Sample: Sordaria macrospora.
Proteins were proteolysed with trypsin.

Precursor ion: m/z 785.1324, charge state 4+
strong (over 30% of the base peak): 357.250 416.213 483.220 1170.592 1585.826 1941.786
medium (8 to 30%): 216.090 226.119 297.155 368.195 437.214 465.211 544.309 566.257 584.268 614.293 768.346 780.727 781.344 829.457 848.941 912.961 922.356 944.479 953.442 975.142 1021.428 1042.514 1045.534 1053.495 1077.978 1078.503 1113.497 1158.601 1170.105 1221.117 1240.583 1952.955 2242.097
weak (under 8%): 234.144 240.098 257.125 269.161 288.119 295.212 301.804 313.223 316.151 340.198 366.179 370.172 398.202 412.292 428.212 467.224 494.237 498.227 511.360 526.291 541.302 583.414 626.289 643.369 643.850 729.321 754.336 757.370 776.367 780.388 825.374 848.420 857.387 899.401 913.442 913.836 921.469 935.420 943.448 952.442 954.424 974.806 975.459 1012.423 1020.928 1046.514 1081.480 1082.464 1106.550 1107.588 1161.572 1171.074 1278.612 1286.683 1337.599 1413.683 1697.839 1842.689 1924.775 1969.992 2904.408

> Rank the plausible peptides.
#1 NTPGAAADTPSGQQQQPSDKITDWVKPGDK (confidence 99%)

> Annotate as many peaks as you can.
{"1585.826": "y14", "416.213": "y4", "483.220": "PGAAAD internal", "829.457": "y7", "226.119": "PGA internal", "566.257": "b7-NH3", "544.309": "y5", "1045.534": "y9", "297.155": "PGAA internal", "1952.955": "y17-NH3", "944.479": "y8", "1170.105": "y21 2+", "912.961": "y16-NH3 2+", "780.727": "y21 3+ isotope", "1158.601": "y10", "848.941": "y15-NH3 2+", "2242.097": "y20", "975.142": "y28 3+ isotope", "781.344": "b9-H2O", "498.227": "PSGQQ internal", "428.212": "PSDK internal", "370.172": "b4", "398.202": "y4-H2O", "2904.408": "y28-H2O", "643.369": "y6", "1969.992": "y17", "780.388": "y21 3+", "626.289": "PSGQQQ internal", "288.119": "ADT internal", "526.291": "y5-H2O", "494.237": "b6-H2O", "974.806": "y28 3+", "1161.572": "y21-NH3 2+", "643.850": "y11 2+", "921.469": "y16 2+"}

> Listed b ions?
b4.

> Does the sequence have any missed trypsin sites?
Count: 1. Location: after K20.

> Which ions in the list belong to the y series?
y4, y5, y6, y7, y8, y9, y10, y11, y14, y16, y17, y20, y21 and y28.

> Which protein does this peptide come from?
Glutathione S-transferase omega-like 2 (SMACR_01776, A0A8S9A670), residues 64 to 93.